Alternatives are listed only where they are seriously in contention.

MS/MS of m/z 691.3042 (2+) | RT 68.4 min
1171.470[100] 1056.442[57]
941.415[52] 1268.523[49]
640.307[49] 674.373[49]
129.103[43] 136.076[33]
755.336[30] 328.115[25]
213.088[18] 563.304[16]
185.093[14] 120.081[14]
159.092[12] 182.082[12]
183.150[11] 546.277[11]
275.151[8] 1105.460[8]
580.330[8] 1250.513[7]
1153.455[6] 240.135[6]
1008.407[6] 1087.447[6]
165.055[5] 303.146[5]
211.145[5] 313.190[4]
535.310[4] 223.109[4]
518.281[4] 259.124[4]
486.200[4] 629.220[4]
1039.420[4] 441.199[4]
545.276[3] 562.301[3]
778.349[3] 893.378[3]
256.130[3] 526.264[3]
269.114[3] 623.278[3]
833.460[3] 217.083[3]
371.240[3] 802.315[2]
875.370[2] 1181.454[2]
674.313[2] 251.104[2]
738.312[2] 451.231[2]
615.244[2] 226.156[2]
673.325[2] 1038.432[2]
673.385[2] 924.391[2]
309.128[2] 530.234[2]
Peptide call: LPDDWDNRTSY
Confidence: 99%
Molecular formula: C60H84N16O22; Precursor error: -0.6 ppm; Matched intensity: 66%; Bond coverage: 9 of 10; Source protein: Lysine-specific demethylase 5B (KDM5B, Q9UGL1); Protein's organism: Homo sapiens
What each peak is:
| m/z | ion |
|---|---|
| 136.076 | imm Y |
| 159.092 | imm W |
| 182.082 | y1 |
| 183.150 | a2 |
| 185.093 | internal-PD-CO |
| 211.145 | b2 |
| 213.088 | internal-PD |
| 251.104 | y2-H2O |
| 269.114 | y2 |
| 328.115 | internal-PDD |
| 441.199 | b4 |
| 526.264 | y4 |
| 623.278 | y5-NH3 |
| 629.220 | internal-PDDWD |
| 640.307 | y5 |
| 738.312 | y6-NH3 |
| 755.336 | y6 |
| 924.391 | y7-NH3 |
| 941.415 | y7 |
| 1038.432 | y8-H2O |
| 1039.420 | y8-NH3 |
| 1056.442 | y8 |
| 1153.455 | y9-H2O |
| 1171.470 | y9 |
| 1250.513 | y10-H2O |
| 1268.523 | y10 |

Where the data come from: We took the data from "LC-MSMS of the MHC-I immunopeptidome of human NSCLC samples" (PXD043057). organism=Homo sapiens. Recorded for this sample: material: lung tumor tissue; clinical group: non-small cell lung carcinoma; extract: MHC class I immunoprecipitation (W6/32), eluted peptides. The peptides were measured without protease digestion. The instrument in this experiment was orbitrap.